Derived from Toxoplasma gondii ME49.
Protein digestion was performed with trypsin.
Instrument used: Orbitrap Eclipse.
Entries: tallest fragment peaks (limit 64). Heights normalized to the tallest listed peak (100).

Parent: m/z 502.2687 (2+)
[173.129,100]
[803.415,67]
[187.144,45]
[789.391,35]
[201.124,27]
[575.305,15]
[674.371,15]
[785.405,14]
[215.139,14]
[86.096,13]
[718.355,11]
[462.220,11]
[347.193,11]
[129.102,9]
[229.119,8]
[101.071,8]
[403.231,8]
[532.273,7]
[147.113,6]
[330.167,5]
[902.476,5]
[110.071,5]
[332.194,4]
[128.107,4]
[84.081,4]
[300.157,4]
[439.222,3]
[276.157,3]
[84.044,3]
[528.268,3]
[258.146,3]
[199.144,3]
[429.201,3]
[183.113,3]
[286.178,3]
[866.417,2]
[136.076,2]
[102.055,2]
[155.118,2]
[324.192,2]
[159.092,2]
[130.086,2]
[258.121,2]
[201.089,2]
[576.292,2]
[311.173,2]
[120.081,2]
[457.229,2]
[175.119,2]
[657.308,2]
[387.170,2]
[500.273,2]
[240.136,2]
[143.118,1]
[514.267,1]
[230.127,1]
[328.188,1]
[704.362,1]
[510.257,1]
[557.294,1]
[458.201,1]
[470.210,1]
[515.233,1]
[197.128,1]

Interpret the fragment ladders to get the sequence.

Precursor: m/z 502.2687; charge: 2+; neutral mass: 1002.523 Da.

y fragments, read from the C-terminus, starting with one water and one proton (19.018):
y1 147.113: +128.095 = K
y2 276.157: +129.044 = E
y3 347.193: +71.036 = A
y4 462.220: +115.027 = D
y5 575.305: +113.085 = L/I
y6 674.371: +99.066 = V
y7 803.415: +129.044 = E
y8 902.476: +99.061 = V
Gap between the last y ion and the whole peptide (MH+): 101.05 = T

b series, N-terminal residue first, counted from a proton (1.007):
b2 201.124: +200.117 = a gap consistent with L/I + S, or T + V
b3 330.167: +129.043 = E

Record: peptide TVEVLDAEK, matched; mass 1002.523 Da, calculated. Telling L from I takes more than these masses.

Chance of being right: 0.99
Identified fragments: immonium E-H2O 84.04, immonium K-NH3 84.08, immonium L/I 86.10, immonium E 102.06, y1-H2O 129.10, y1-NH3 130.09, y1 147.11, a2 173.13, b2-H2O 183.11, int. AE 201.09, b2 201.12, int. VE 229.12, y2-H2O 258.15, y2 276.16, int. LDA 300.16, int. VEV 328.19, b3 330.17, y3 347.19, int. LDAE 429.20, int. EVLD 457.23, y4 462.22, y5-H2O 557.29, y5 575.31, y6 674.37, y7-H2O 785.41, y7 803.42, y8 902.48